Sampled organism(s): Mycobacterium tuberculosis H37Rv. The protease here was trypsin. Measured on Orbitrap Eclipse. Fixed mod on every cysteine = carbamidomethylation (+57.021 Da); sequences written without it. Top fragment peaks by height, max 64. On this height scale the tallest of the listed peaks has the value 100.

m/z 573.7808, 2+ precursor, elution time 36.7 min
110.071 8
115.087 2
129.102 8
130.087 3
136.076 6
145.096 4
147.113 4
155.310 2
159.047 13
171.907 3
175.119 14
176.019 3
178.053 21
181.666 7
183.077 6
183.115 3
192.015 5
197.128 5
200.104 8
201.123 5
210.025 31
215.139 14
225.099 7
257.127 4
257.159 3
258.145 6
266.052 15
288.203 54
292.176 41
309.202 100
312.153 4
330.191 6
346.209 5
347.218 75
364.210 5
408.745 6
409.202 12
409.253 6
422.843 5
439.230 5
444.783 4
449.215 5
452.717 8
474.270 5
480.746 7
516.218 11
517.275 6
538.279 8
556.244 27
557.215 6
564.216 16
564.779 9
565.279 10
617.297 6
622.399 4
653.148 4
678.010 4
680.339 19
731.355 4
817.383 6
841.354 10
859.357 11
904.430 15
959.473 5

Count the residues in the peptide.
Its length is 9 residues.

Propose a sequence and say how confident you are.
ELSHYNDIR
Match confidence: confident, 99%

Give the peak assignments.
110.071 is immonium H; 136.076 is immonium Y; 175.119 is y1+; 215.139 is a2+; 288.203 is y2+; 312.153 is b3-H2O+; 409.202 is y6++; 449.215 is b4-H2O+; 452.717 is y7++; 517.275 is y4+; 564.779 is p-H2O++; 565.279 is p-H2O++ isotope; 680.339 is y5+; 841.354 is b7-H2O+; 859.357 is b7+; 904.430 is y7+

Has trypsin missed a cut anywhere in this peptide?
No.

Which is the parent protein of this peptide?
ESX-1 secretion-associated protein EspI (espI, P9WJC5), residues 481 to 489.

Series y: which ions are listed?
y1, y2, y4, y5, y6 and y7.

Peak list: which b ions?
b7.